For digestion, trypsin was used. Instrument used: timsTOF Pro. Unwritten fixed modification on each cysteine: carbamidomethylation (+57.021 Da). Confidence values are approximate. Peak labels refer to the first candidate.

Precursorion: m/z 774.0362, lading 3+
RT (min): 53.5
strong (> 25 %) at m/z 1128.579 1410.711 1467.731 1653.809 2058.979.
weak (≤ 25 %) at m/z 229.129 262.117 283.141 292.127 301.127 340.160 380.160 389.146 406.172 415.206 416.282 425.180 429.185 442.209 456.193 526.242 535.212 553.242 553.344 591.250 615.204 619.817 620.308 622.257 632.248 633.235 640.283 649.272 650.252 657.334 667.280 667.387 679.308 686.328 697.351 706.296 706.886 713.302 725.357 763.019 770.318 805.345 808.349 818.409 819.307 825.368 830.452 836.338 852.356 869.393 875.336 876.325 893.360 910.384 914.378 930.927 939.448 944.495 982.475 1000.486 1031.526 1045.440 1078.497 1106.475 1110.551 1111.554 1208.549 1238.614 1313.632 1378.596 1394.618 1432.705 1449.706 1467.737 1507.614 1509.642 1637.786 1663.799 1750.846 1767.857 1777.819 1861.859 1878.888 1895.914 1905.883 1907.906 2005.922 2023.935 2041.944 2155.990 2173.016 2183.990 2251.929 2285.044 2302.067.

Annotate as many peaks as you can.
y4+ (416.282), y5+ (553.344), y6+ (667.387), y7+ (830.452), y8+ (944.495), y9+ (1031.526), y10+ (1128.579), y12++ (657.334), y13+ (1410.711), y14+ (1467.737), y15+ (1653.809), y16+ (1767.857), y17+ (1895.914), y18+ (2058.979), y19+ (2173.016), b2+ (262.117), b3+ (425.180), b4+ (553.242), b5+ (667.280), b7+ (910.384), y10-NH3+ (1111.554), y11-H2O++ (619.817), y11-NH3++ (620.308), y13-NH3++ (697.351), y15-H2O++ (818.409), y17-NH3+ (1878.888), y17-H2O++ (939.448), y18-NH3+ (2041.944), b5-H2O+ (649.272), b5-NH3+ (650.252), b6-NH3+ (836.338), b7-NH3+ (893.360), b19-H2O+ (2155.990), b19-H2O++ (1078.497), int(PGQ) (283.141), int(YQ) (292.127), int(NW) (301.127), int(GPGQ) (340.160), int(NYQ) (406.172), int(QNW) (429.185), int(PSNYNH) (713.302)

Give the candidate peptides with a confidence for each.
FNYQNWGPGQPSNYNHGVIK (confidence 0.99)

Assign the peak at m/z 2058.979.
Ion y18+ is the peak at m/z 2058.979: the last 18 residues (YQNWGPGQPSNYNHGVIK), charge 1+.

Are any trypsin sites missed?
There are none.